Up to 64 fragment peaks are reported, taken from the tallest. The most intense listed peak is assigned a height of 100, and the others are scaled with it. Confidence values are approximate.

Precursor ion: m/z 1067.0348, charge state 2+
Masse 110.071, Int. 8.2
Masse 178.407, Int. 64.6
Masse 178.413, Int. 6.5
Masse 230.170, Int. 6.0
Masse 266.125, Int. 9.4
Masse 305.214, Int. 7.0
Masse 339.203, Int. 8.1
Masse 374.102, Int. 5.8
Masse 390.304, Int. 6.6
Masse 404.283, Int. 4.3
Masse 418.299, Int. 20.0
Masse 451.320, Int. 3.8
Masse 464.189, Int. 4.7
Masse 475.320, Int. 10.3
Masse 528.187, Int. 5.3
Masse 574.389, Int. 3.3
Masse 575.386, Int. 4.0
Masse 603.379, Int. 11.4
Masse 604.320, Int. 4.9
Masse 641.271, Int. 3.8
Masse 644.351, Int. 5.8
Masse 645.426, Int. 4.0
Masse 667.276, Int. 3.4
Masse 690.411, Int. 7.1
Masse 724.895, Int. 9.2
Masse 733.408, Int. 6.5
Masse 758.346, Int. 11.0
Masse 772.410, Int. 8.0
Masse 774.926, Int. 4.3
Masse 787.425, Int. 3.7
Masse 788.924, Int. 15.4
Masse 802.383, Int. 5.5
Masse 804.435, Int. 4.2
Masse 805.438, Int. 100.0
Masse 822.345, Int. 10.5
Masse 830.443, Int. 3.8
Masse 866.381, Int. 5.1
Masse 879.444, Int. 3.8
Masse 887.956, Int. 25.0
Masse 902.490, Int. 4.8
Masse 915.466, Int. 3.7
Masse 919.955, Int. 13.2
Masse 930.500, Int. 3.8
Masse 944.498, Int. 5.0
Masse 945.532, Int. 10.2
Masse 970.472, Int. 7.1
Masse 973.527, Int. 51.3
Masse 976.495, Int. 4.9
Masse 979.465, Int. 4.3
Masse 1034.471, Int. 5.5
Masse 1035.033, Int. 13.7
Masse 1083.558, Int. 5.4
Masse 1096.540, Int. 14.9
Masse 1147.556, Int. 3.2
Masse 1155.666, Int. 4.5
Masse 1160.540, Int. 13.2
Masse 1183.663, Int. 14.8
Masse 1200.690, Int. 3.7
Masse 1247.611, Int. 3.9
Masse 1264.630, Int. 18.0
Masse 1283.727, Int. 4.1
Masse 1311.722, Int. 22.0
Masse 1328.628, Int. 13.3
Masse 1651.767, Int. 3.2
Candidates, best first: {"[TMTpro]-LGQSDPAPLQHQM[Oxidation]DIY": 0.99}
Modifications: a TMTpro tag on the N-terminus and oxidation on M13 | Precursor mass error: +0.8 ppm | Taxon: Homo sapiens | Measured neutral mass: 2132.055 Da | Stretches of unproven order: P8-L9, M13-D14
Peaks accounted for:
Masse 110.071, Int. 8.2 imm. H
Masse 178.407, Int. 64.6 ?
Masse 178.413, Int. 6.5 ?
Masse 230.170, Int. 6.0 ?
Masse 266.125, Int. 9.4 QH internal
Masse 305.214, Int. 7.0 cleaved tag
Masse 339.203, Int. 8.1 PLQ internal
Masse 374.102, Int. 5.8 ?
Masse 390.304, Int. 6.6 a1
Masse 404.283, Int. 4.3 ?
Masse 418.299, Int. 20.0 b1
Masse 451.320, Int. 3.8 ?
Masse 464.189, Int. 4.7 ?
Masse 475.320, Int. 10.3 b2
Masse 528.187, Int. 5.3 HQM[Oxidation]D internal
Masse 574.389, Int. 3.3 ?
Masse 575.386, Int. 4.0 a3
Masse 603.379, Int. 11.4 b3
Masse 604.320, Int. 4.9 PLQHQ internal
Masse 641.271, Int. 3.8 ?
Masse 644.351, Int. 5.8 PAPLQH internal
Masse 645.426, Int. 4.0 ?
Masse 667.276, Int. 3.4 y5-H2O
Masse 690.411, Int. 7.1 b4
Masse 724.895, Int. 9.2 b11²⁺
Masse 733.408, Int. 6.5 ?
Masse 758.346, Int. 11.0 y6-CH4SO
Masse 772.410, Int. 8.0 ?
Masse 774.926, Int. 4.3 ?
Masse 787.425, Int. 3.7 b5-H2O
Masse 788.924, Int. 15.4 b12²⁺
Masse 802.383, Int. 5.5 ?
Masse 804.435, Int. 4.2 ?
Masse 805.438, Int. 100.0 b5
Masse 822.345, Int. 10.5 y6
Masse 830.443, Int. 3.8 ?
Masse 866.381, Int. 5.1 ?
Masse 879.444, Int. 3.8 ?
Masse 887.956, Int. 25.0 ?
Masse 902.490, Int. 4.8 b6
Masse 915.466, Int. 3.7 ?
Masse 919.955, Int. 13.2 b14²⁺
Masse 930.500, Int. 3.8 ?
Masse 944.498, Int. 5.0 ?
Masse 945.532, Int. 10.2 a7
Masse 970.472, Int. 7.1 ?
Masse 973.527, Int. 51.3 b7
Masse 976.495, Int. 4.9 b15²⁺
Masse 979.465, Int. 4.3 ?
Masse 1034.471, Int. 5.5 ?
Masse 1035.033, Int. 13.7 p-CH4SO²⁺
Masse 1083.558, Int. 5.4 ?
Masse 1096.540, Int. 14.9 y9-CH4SO
Masse 1147.556, Int. 3.2 ?
Masse 1155.666, Int. 4.5 a9
Masse 1160.540, Int. 13.2 y9
Masse 1183.663, Int. 14.8 b9
Masse 1200.690, Int. 3.7 ?
Masse 1247.611, Int. 3.9 ?
Masse 1264.630, Int. 18.0 y11-CH4SO
Masse 1283.727, Int. 4.1 a10
Masse 1311.722, Int. 22.0 b10
Masse 1328.628, Int. 13.3 y11
Masse 1651.767, Int. 3.2 y15-CH4SO

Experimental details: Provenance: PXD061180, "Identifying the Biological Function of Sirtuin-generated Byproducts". This one is from Homo sapiens. Recorded for this sample: strain: HCT116; material: cell lysate; extract: soluble fraction after 48-58 °C heat gradient; multiplexed treatments: water control, O-acetyl-ADP-ribose, ADP-ribose, nicotinamide, NAD, AMP (1 mM each). Protein digestion was performed with trypsin. Fragmentation by HCD; spectra measured on Orbitrap Fusion Lumos.